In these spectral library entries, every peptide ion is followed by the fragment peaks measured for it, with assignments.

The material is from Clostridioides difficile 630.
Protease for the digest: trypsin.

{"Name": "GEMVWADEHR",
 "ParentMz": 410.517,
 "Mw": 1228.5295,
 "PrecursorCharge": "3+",
 "mz": [312.1773, 398.6720, 407.1856, 413.3773, 415.7284, 418.9647, 441.2203, 456.7202, 468.7106, 488.2326, 488.8192, 490.5619, 493.8732, 498.9080, 505.5718, 506.1847, 507.1633, 510.0536, 514.1564, 520.6108, 522.2402, 525.6569, 530.8060, 536.6382, 536.7616, 537.8344, 538.2599, 539.7177, 539.9120, 541.9776, 543.4213, 545.7983, 549.5588, 550.2632, 550.5134, 550.6754, 553.9161, 554.8463, 555.1530, 556.2468, 557.9404, 558.8945, 560.1846, 561.0423, 564.6161, 569.0972, 569.5535, 570.0921, 576.2964, 577.0332, 577.3300, 577.7598, 577.9678, 578.1902, 580.3314, 580.6863, 581.4052, 582.3107, 584.3218, 584.3952, 584.6904, 585.1639, 586.7358, 588.3986, 589.2076, 591.1501, 593.6414, 595.9507, 597.5106, 598.3088, 598.9879, 599.6032, 599.6664, 627.2844, 813.3640, 2636.0483, 3160.2939, 3513.8997, 4258.1685, 4443.9692, 4884.5654],
 "I": [1.5, 6.9, 12.1, 1.0, 1.1, 1.4, 7.0, 9.5, 1.2, 1.4, 1.2, 1.1, 1.0, 1.1, 1.1, 1.1, 1.9, 1.6, 1.4, 1.1, 37.3, 1.0, 1.3, 1.2, 1.5, 1.6, 1.3, 1.1, 1.5, 1.2, 1.9, 1.7, 1.3, 1.8, 1.7, 1.0, 1.3, 1.2, 1.1, 16.8, 1.5, 1.0, 1.4, 1.3, 1.1, 2.1, 1.0, 1.1, 2.0, 1.0, 3.3, 1.8, 1.6, 1.2, 1.1, 1.0, 1.1, 1.9, 1.5, 1.1, 1.3, 1.3, 1.0, 1.2, 1.3, 1.4, 2.6, 1.1, 1.6, 1.1, 1.6, 1.0, 1.4, 41.1, 100.0, 24.6, 27.8, 20.8, 29.9, 27.2, 31.3],
 "ion": ["y2", "y6-NH3++", "y6++", "", "", "", "y3", "y7++", "", "internal MVWA", "", "", "", "", "", "", "", "", "", "", "y8++", "", "", "", "", "", "", "", "", "", "", "", "", "", "", "", "", "", "", "y4", "", "", "", "", "", "", "", "", "", "", "", "y9-H2O++", "", "", "", "", "", "", "", "", "", "", "", "", "", "", "", "", "", "", "", "", "", "y5", "y6", "", "", "", "", "", ""]}
Probability correct: 0.99